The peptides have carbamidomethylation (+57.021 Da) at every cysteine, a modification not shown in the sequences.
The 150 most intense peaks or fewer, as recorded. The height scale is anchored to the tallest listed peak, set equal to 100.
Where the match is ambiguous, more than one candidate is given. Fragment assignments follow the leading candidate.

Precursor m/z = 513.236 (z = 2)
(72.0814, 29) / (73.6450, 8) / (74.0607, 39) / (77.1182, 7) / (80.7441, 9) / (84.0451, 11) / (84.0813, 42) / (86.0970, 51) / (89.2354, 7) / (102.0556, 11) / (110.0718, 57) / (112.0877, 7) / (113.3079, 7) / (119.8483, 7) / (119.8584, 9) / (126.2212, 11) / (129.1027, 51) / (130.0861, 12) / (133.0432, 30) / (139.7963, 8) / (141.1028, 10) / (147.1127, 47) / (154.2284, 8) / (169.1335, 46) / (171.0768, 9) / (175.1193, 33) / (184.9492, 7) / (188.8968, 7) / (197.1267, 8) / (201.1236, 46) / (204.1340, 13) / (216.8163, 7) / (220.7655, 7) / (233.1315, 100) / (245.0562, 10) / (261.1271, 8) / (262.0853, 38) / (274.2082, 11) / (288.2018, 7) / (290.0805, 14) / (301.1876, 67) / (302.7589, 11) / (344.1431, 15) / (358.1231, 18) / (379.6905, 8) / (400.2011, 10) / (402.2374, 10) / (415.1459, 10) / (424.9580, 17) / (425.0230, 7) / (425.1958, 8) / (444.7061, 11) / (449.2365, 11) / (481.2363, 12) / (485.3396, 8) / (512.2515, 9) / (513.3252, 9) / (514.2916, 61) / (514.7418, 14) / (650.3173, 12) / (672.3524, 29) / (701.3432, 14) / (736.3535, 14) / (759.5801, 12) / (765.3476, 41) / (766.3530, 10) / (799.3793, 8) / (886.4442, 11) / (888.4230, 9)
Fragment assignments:
74.0607,immonium T
84.0813,immonium K-17
86.0970,immonium L/I
129.1027,y(1)-18
130.0861,y(1)-17
147.1127,y(1)
197.1267,b(2)-64
204.1340,y(2)
233.1315,a(2)
261.1271,b(2)
301.1876,y(3)
402.2374,y(4)
481.2363,p-64(2+)
650.3173,y(6)
701.3432,y(7)-64
765.3476,y(7)
766.3530,y(7) iso1
Possible identities:
1) M(+15.99)LDTM(+15.99)TPGK (confidence 99%)
Modifications: oxidation on M1 and oxidation on M5; Molecular formula: C41H72N10O16S2; Bonds covered: 6 of 8; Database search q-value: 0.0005; Organism: Drosophila melanogaster; Precursor neutral mass: 1024.457 Da; Stretches of unproven order: M1-L2, T4-M5

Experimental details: The sample was prepared from Drosophila melanogaster. Sample details: material: flight muscle. The peptides come from proteins digested with trypsin. Fragmentation: HCD; instrument: Q Exactive HF.